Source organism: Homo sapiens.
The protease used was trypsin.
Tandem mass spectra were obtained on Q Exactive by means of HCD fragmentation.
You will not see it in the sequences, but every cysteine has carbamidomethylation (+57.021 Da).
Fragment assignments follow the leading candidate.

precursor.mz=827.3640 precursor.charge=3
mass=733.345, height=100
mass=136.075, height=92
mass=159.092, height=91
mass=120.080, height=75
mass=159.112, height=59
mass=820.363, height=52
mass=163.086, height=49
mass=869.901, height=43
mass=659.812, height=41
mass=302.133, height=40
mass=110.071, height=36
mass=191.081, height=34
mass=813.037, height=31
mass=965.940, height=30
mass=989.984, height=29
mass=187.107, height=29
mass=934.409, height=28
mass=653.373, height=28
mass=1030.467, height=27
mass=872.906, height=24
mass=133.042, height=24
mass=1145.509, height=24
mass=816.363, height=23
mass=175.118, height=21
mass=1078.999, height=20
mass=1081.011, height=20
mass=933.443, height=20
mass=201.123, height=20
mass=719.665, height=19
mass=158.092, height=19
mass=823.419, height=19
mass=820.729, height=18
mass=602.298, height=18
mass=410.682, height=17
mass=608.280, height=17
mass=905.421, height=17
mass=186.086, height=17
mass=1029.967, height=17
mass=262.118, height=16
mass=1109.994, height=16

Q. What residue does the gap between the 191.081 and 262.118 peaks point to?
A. The distance between the peaks is 71.037, which fits the residue mass of alanine (A), 71.037.

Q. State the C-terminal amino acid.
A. R, arginine.

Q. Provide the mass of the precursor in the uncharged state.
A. That works out to 2479.070 Da: (m/z − 1.00728) × 3.

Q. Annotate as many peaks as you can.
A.
110.071	H immonium
120.080	F immonium
133.042	C(cam) immonium
158.092	y1-NH3
159.092	W immonium
159.112	int. SV-CO
163.086	a1
175.118	y1
186.086	int. NA
187.107	int. SV
191.081	b1
262.118	b2
410.682	y7²⁺
608.280	y5
816.363	y14²⁺
820.363	y7
872.906	y15²⁺
934.409	y8
965.940	y16²⁺
1029.967	y17²⁺
1030.467	y17²⁺ 13C
1145.509	y19²⁺

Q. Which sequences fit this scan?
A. [+43.0058]-FACQWLNAHFEVNPDCSVSR (prob. 85%)

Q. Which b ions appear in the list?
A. b1 and b2.

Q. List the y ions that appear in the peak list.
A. y1, y5, y7, y8, y14, y15, y16, y17 and y19.

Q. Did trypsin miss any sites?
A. It has none.

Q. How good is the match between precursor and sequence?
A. Calculated m/z 827.3672 implies an error of -3.9 ppm.